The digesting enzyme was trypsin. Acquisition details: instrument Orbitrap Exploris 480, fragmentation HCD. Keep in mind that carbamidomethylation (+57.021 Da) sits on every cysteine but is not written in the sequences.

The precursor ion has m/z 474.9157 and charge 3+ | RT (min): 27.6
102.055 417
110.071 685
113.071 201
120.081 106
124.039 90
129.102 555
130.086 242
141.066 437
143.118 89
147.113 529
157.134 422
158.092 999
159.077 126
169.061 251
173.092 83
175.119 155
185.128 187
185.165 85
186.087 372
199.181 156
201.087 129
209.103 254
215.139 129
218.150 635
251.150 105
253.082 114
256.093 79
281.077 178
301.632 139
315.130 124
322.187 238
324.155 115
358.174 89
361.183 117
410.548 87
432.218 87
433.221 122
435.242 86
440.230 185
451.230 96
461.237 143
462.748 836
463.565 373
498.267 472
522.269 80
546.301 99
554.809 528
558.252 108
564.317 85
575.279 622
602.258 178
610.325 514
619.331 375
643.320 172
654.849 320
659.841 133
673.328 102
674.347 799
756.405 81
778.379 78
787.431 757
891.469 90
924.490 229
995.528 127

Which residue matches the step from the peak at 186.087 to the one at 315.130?
The two peaks differ by 129.043; this matches glutamate (E), residue mass 129.043.

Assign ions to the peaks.
y1 (147.113), y2 (218.150), y4 (461.237), y5 (575.279), y6 (674.347), y7 (787.431), y8 (924.490), y8 2+ (462.748), y9 (995.528), y9 2+ (498.267), y10 2+ (554.809), y11 2+ (619.331), y12 2+ (654.849), b2 (186.087), b3 (315.130), y1-H2O (129.102), y1-NH3 (130.086), y5-NH3 (558.252), y10-NH3 2+ (546.301), y11-H2O 2+ (610.325), b2-NH3 (169.061), a2 (158.092), internal-LA-CO (157.134), internal-AE-CO (173.092), internal-LA (185.128), internal-AE (201.087), internal-AH (209.103), internal-HL (251.150), internal-LAH (322.187), internal-ELAH (451.230), imm. E (102.055), imm. H (110.071)

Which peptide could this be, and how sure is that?
  NAELAHLVNNEAK, confident

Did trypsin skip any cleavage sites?
No.

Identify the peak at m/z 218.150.
The m/z 218.150 peak is y2, meaning the last 2 residues (AK), charge 1+.

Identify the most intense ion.
At m/z 158.092: a2, corresponding to the first 2 residues (NA), charge 1+, minus CO.

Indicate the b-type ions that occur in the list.
b2 and b3.